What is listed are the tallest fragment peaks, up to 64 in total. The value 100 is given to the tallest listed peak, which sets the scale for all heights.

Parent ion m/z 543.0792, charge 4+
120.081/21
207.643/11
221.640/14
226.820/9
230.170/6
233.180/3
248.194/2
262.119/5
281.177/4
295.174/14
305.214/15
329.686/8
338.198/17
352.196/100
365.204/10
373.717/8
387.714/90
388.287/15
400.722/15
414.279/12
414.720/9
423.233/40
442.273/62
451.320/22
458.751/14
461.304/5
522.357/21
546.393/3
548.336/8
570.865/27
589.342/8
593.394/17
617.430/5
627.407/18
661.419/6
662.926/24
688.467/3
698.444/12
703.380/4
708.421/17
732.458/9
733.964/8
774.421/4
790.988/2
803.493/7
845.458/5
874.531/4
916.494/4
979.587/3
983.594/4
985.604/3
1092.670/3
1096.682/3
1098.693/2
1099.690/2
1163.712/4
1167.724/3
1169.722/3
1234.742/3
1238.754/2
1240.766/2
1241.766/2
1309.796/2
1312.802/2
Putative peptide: (tmtpro)-HFNAAALK(tmtpro)DAAK(tmtpro)
Assignment confidence: secure
Other candidates: nothing close
Mods: a TMTpro tag on the N-terminus, a TMTpro tag on K8 and a TMTpro tag on K12
Calculated mass: 2168.2888 Da
Matched intensity: 79%
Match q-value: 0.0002
Assignments: 120.081 is Imm-F; 221.640 is b1++; 262.119 is internal FN; 295.174 is b2++; 305.214 is whole tag; 352.196 is b3++; 387.714 is b4++; 414.279 is a1; 414.720 is b5-NH3++; 423.233 is b5++; 442.273 is b1; 451.320 is y1; 458.751 is b6++; 522.357 is y2; 546.393 is internal LK(tmtpro); 548.336 is internal K(tmtpro)D; 570.865 is y5++; 589.342 is b2; 593.394 is y3; 617.430 is internal ALK(tmtpro); 627.407 is y6++; 661.419 is internal LK(tmtpro)D; 662.926 is y7++; 688.467 is internal AALK(tmtpro); 698.444 is y8++; 703.380 is b3; 708.421 is y4; 732.458 is internal ALK(tmtpro)D; 733.964 is y9++; 774.421 is b4; 790.988 is y10++; 845.458 is b5; 916.494 is b6

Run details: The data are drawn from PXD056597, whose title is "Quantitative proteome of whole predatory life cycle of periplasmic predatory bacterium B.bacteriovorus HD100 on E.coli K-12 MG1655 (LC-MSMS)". Species sampled: Bdellovibrio bacteriovorus HD100. The sample: strain: HD100 and K-12 MG1655; material: cell pellet; genotype: wild type; medium: Ca/HEPES buffer. Digestion enzyme: trypsin. Source instrument: Orbitrap Fusion Lumos.